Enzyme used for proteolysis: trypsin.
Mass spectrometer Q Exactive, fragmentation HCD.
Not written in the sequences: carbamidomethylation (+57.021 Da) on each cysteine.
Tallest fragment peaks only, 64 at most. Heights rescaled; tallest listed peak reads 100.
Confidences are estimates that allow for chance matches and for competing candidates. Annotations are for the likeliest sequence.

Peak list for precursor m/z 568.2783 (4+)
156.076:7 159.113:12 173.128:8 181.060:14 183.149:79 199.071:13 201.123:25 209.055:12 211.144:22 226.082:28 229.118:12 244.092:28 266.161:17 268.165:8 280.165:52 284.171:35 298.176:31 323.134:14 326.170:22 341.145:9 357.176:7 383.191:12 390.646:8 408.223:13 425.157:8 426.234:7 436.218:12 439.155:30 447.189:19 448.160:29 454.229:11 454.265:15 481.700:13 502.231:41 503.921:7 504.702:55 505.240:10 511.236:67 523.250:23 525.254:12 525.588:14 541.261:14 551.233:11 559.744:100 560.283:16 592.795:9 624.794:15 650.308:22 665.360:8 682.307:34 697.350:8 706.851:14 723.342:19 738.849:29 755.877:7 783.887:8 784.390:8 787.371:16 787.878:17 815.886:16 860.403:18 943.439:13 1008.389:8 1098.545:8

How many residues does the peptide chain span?
19 residues in total.

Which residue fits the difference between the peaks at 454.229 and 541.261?
The separation is 87.032, consistent with serine (S) at residue mass 87.032.

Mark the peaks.
* 226.082 = b2-H2O+
* 244.092 = b2+
* 266.161 = y2-H2O+
* 268.165 = internal GPL
* 280.165 = internal PIS-H2O
* 284.171 = y2+
* 298.176 = internal PIS
* 323.134 = b3-H2O+
* 326.170 = internal PLD
* 341.145 = b3+
* 357.176 = internal DLQ
* 383.191 = internal GPLD
* 426.234 = a4+
* 436.218 = b4-H2O+
* 454.229 = b4+
* 454.265 = internal PISVG
* 523.250 = b5-H2O+
* 525.254 = y12+++
* 525.588 = y12+++ 13C
* 541.261 = b5+
* 559.744 = y8-NH3++
* 560.283 = y4+
* 592.795 = y9-CH4SO++
* 624.794 = y9++
* 650.308 = y10-CH4SO++
* 682.307 = y10++
* 697.350 = b7+
* 706.851 = y11-CH4SO++
* 723.342 = y5+
* 738.849 = y11++
* 783.887 = y13-CH4SO++
* 784.390 = y13-CH4SO++ 13C
* 787.371 = y12++
* 787.878 = y12++ 13C
* 815.886 = y13++
* 860.403 = y6+
* 943.439 = y7-CH4SO+

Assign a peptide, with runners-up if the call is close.
ENPISVGPLDLQM[Oxidation]HYFEHK
Confidence: 0.99

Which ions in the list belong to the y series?
y2, y4, y5, y6, y9, y10, y11, y12 and y13.

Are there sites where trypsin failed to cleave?
The peptide contains none.

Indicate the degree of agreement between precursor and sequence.
Since the calculated m/z is 568.2782, the error works out to +0.1 ppm.

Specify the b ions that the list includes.
b2, b3, b4, b5 and b7.